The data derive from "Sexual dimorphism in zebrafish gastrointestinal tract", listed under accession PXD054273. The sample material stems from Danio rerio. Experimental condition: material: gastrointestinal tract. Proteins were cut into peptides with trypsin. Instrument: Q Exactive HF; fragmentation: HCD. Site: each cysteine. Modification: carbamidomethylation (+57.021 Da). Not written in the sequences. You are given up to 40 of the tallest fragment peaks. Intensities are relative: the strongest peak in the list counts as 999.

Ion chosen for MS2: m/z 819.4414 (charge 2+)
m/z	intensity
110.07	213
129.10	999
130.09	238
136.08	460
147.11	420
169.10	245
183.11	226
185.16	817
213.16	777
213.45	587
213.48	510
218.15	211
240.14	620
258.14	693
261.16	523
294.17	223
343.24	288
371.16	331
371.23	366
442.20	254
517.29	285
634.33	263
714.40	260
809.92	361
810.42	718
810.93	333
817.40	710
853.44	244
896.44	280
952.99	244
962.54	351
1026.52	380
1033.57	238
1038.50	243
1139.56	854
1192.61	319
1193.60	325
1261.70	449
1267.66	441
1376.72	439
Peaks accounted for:
- y1, 147.11
- y2, 218.15
- y10, 1139.56
- y11, 1267.66
- y11(2+), 634.33
- b3, 258.14
- b4, 371.23
- y1-H2O, 129.10
- y1-NH3, 130.09
- b2-H2O, 169.10
- b3-H2O, 240.14
- a4, 343.24
- precursor-NH3(2+), 810.93
- imm. Y, 136.08
Peptide call: VSAIKTTIENAYEAK (prob. 90%)
Mods: none
Mass error: +0.6 ppm
Backbone bonds with an ion: 5 of 14
Protein match: chitinase (chia.1, Q7ZVF1)
Precursor neutral mass: 1636.868 Da